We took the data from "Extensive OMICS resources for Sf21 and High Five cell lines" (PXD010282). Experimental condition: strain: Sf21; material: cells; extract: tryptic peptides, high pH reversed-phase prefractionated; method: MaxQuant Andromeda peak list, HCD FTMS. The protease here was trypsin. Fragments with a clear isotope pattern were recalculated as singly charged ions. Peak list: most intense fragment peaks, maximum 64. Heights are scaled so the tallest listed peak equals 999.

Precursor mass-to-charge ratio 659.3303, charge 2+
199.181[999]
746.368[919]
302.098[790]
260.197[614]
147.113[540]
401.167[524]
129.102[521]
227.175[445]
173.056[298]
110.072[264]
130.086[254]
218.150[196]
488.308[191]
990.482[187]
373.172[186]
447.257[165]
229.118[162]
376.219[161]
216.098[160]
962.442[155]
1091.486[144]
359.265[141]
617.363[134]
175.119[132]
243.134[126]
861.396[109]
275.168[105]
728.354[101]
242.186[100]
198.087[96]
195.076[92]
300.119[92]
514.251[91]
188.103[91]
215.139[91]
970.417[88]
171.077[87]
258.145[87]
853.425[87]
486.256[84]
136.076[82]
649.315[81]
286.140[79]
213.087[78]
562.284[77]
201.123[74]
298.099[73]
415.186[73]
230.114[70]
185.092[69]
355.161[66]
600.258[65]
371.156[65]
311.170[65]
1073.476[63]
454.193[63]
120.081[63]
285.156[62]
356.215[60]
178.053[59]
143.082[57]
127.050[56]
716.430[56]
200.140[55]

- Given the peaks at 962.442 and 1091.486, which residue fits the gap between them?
  The peaks are 129.044 apart, matching glutamate (E) with residue mass 129.043.

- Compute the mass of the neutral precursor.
  By the relation M = (m/z − 1.00728) × 2, M is 1316.646 Da.

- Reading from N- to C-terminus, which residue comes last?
  Lysine, written K.

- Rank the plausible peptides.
  LLETDPSDATQK - confident

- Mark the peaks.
  y1-H2O (129.10), y1-NH3 (130.09), y1 (147.11), a2 (199.18), b2 (227.18), y2-NH3 (258.15), y2 (275.17), int. DPS (300.12), b3 (356.22), int. PSDA (371.16), y3 (376.22), int. TDPS (401.17), y4 (447.26), y5 (562.28), y6 (649.32), y7-H2O (728.35), y7 (746.37), y8 (861.40), y9 (962.44), y10-H2O (1073.48), y10 (1091.49)

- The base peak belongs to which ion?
  m/z: 199.181 | Ion: a2 | Description: the first 2 residues (LL), charge 1+, minus CO

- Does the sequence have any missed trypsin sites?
  None present.